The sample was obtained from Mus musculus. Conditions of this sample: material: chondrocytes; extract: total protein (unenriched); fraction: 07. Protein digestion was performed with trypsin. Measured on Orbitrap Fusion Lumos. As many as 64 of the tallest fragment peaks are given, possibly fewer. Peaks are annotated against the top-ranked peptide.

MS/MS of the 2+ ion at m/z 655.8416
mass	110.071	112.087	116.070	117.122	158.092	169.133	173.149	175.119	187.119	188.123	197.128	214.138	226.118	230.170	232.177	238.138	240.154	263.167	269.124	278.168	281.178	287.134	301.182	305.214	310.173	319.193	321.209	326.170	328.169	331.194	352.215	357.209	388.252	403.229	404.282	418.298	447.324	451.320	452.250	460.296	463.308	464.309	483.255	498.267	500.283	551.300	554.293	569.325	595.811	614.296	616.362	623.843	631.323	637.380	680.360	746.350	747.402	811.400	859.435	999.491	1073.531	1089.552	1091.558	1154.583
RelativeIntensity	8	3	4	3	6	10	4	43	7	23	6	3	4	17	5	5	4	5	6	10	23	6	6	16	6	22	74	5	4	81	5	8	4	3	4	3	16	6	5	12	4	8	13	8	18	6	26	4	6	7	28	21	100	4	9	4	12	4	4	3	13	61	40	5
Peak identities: 175.119 [y(1)+ +R]; 403.229 [y(3)+ +VE]; 500.283 [y(4)+ +P]; 631.323 [y(5)+ +M]; 746.350 [y(6)+ +D]; 859.435 [y(7)+ +I]; 452.250 [b(1)+ +[+304.2071]-M[+15.9949]]; 680.360 [b(3)+ +ID]; 811.400 [b(4)+ +M]; 158.092 [y(1)-NH3+]; 287.134 [y(2)-NH3+]; 483.255 [y(4)-NH3+]; 614.296 [y(5)-NH3+]; 616.362 [b(3)-CH4SO+]; 747.402 [b(4)-CH4SO+]; 623.843 [p-CH4SO++]; 326.170 [internal-PVE]; 328.169 [internal-MPV]; 112.087 [imm R-NH3]; 305.214 [whole tag]
Peptide: [+304.2071]-M[+15.9949]IDMPVER, firm
Molecular formula: C49[13C]7H96N12[15N]2O17S2 | Calculated monoisotopic mass: 1309.6695 Da | Error: -0.6 ppm | Bond coverage: 6 of 7 | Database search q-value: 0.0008 | Protein: RNA-binding protein with serine-rich domain 1 (Rnps1, Q99M28) | Location: 189-196 | Species: Mus musculus